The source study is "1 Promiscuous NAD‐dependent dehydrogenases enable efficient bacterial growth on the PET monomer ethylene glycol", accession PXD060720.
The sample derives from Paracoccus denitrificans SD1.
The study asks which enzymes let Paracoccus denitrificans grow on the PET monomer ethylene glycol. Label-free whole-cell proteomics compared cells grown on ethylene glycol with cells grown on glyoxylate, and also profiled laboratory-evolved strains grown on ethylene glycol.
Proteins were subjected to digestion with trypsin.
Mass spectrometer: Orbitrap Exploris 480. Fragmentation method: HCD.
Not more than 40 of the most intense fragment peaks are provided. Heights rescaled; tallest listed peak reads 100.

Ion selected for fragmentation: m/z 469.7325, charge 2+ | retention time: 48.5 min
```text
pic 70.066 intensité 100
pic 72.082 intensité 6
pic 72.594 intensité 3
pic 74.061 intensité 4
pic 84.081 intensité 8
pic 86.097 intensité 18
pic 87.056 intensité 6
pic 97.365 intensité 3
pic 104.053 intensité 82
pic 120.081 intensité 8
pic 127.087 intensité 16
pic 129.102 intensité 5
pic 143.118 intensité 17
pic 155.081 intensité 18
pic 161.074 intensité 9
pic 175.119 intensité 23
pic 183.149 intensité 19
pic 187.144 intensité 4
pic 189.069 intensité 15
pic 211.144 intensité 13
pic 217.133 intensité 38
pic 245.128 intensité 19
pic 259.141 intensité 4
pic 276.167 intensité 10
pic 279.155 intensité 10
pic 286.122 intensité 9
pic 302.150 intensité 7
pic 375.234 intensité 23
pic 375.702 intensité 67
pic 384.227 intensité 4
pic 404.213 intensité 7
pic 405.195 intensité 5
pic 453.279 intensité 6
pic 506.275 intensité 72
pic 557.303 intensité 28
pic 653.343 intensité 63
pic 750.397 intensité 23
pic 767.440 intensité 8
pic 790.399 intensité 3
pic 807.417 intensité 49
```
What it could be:
#1 MGPFMVTR - 99%
Precursor mass error: -1.0 ppm; Intensity explained: 76%; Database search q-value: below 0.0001; From protein: 3-oxoacyl-[acyl-carrier-protein] synthase 1 (Pden_1650, A1B2K3); Protein positions: 128-135; Species: Paracoccus denitrificans; Measured neutral mass: 937.450 Da; Order taken from the database: none
Interpreted peaks:
```text
pic 70.066 intensité 100 "P immonium"
pic 72.082 intensité 6 "V immonium"
pic 72.594 intensité 3 "unknown"
pic 74.061 intensité 4 "T immonium"
pic 84.081 intensité 8 "unknown"
pic 86.097 intensité 18 "unknown"
pic 87.056 intensité 6 "unknown"
pic 97.365 intensité 3 "unknown"
pic 104.053 intensité 82 "M immonium"
pic 120.081 intensité 8 "F immonium"
pic 127.087 intensité 16 "int(GP-CO)"
pic 129.102 intensité 5 "unknown"
pic 143.118 intensité 17 "unknown"
pic 155.081 intensité 18 "int(GP)"
pic 161.074 intensité 9 "a2"
pic 175.119 intensité 23 "y1"
pic 183.149 intensité 19 "unknown"
pic 187.144 intensité 4 "unknown"
pic 189.069 intensité 15 "b2"
pic 211.144 intensité 13 "unknown"
pic 217.133 intensité 38 "unknown"
pic 245.128 intensité 19 "y4-NH3^2"
pic 259.141 intensité 4 "y2-NH3"
pic 276.167 intensité 10 "y2"
pic 279.155 intensité 10 "unknown"
pic 286.122 intensité 9 "b3"
pic 302.150 intensité 7 "int(GPF)"
pic 375.234 intensité 23 "y3"
pic 375.702 intensité 67 "y6^2"
pic 384.227 intensité 4 "unknown"
pic 404.213 intensité 7 "y7^2"
pic 405.195 intensité 5 "unknown"
pic 453.279 intensité 6 "unknown"
pic 506.275 intensité 72 "y4"
pic 557.303 intensité 28 "unknown"
pic 653.343 intensité 63 "y5"
pic 750.397 intensité 23 "y6"
pic 767.440 intensité 8 "unknown"
pic 790.399 intensité 3 "unknown"
pic 807.417 intensité 49 "y7"
```